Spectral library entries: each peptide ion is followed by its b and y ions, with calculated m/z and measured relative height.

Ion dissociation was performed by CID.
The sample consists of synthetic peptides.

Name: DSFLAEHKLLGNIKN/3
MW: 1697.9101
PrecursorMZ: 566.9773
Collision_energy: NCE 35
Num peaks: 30
203.066 3 b2
261.156 4 y2
329.698 2 y6 2+
350.135 10 b3
374.240 2 y3
450.287 8 y8 2+
463.219 8 b4
464.730 4 b8 2+
488.283 5 y4
518.817 10 y9 2+
521.272 16 b9 2+
534.256 7 b5
545.304 30 y5
577.814 6 b10 2+
583.338 10 y10 2+
606.325 2 b11 2+
618.857 46 y11 2+
658.388 19 y6
663.298 5 b6
675.399 36 y12 2+
719.888 11 b13 2+
748.933 57 y13 2+
771.472 8 y7
783.936 100 b14 2+
792.449 4 y14 2+
800.357 4 b7
899.567 2 y8
928.452 5 b8
1041.536 1 b9
1154.620 1 b10

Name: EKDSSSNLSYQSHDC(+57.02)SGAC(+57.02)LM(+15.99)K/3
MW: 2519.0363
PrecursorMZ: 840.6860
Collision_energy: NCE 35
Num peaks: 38
294.148 4 y2
373.172 11 b3
407.232 4 y3
460.204 4 b4
529.209 4 y9 2+
567.263 9 y4
597.739 13 y10 2+
620.278 2 b11 2+
634.268 4 b6
638.300 4 y5
641.255 24 y11 2+
695.321 15 y6
705.284 13 y12 2+
732.323 7 b13 2+
748.311 9 b7
782.354 11 y7
786.816 33 y13 2+
789.837 17 b14 2+
830.332 70 y14 2+
861.395 7 b8
886.874 24 y15 2+
913.368 9 b16 2+
942.384 22 y8
943.895 17 y16 2+
948.427 4 b9
977.398 7 b18 2+
987.411 37 y17 2+
1030.927 35 y18 2+
1057.411 26 y9
1074.443 46 y19 2+
1111.490 2 b10
1113.955 11 b20 2+
1131.957 100 y20 2+
1187.473 15 b21 2+
1194.470 7 y10
1196.004 4 y21 2+
1239.549 7 b11
1281.502 9 y11

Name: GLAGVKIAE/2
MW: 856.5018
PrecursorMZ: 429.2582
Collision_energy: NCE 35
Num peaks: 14
148.060 2 y1
171.113 12 b2
219.098 3 y2
242.150 3 b3
299.171 2 b4
344.205 100 y7 2+
355.732 2 b8 2+
398.240 4 b5
460.277 4 y4
559.345 3 y5
616.366 7 y6
639.419 2 b7
687.404 33 y7
710.456 5 b8

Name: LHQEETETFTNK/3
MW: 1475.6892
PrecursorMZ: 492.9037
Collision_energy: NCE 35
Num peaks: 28
147.113 1 y1
251.150 16 b2
255.140 5 y4 2+
261.156 5 y2
305.663 31 y5 2+
319.151 18 b5 2+
362.203 42 y3
370.185 47 y6 2+
379.209 3 b3
420.709 22 y7 2+
434.196 100 b7 2+
484.720 63 b8 2+
485.230 24 y8 2+
508.251 7 b4
509.272 56 y4
549.751 33 y9 2+
558.254 25 b9 2+
608.778 11 b10 2+
610.320 92 y5
613.780 3 y10 2+
637.294 32 b5
665.799 4 b11 2+
738.342 18 b6
739.362 25 y6
840.410 6 y7
867.384 17 b7
968.432 3 b8
969.452 1 y8

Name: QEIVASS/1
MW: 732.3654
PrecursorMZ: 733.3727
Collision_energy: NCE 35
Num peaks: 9
258.108 11 b2
264.119 2 y3
363.187 4 y4
371.193 62 b3
470.261 68 b4
476.271 20 y5
541.298 100 b5
605.314 2 y6
628.330 96 b6

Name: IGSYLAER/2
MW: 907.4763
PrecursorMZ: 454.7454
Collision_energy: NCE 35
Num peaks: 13
171.113 24 b2
175.119 10 y1
258.145 14 b3
304.162 19 y2
369.693 14 y6 2+
375.199 90 y3
421.208 24 b4
488.283 81 y4
534.292 19 b5
605.329 5 b6
651.346 38 y5
738.378 100 y6
795.400 81 y7

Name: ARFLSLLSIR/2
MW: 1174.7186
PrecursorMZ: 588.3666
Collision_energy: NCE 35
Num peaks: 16
175.119 11 y1
228.146 14 b2
288.203 5 y2
375.235 17 y3
401.263 3 y7 2+
444.769 4 b8 2+
488.319 29 y4
501.311 3 b9 2+
552.848 15 y9 2+
575.330 9 b5
601.403 17 y5
688.414 85 b6
801.498 83 b7
888.530 39 b8
948.588 100 y8
1001.614 39 b9

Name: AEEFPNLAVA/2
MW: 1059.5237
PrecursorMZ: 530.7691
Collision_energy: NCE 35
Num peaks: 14
189.123 7 y2
201.087 19 b2
260.160 7 y3
330.130 7 b3
373.245 5 y4
477.198 79 b4
487.287 100 y5
584.340 60 y6
688.294 14 b6
731.409 5 y7
801.378 29 b7
860.451 10 y8
872.415 38 b8
971.483 10 b9

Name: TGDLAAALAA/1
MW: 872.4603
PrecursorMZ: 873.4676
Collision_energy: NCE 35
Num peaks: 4
529.262 2 b6
600.372 11 y7
713.383 62 b8
784.420 100 b9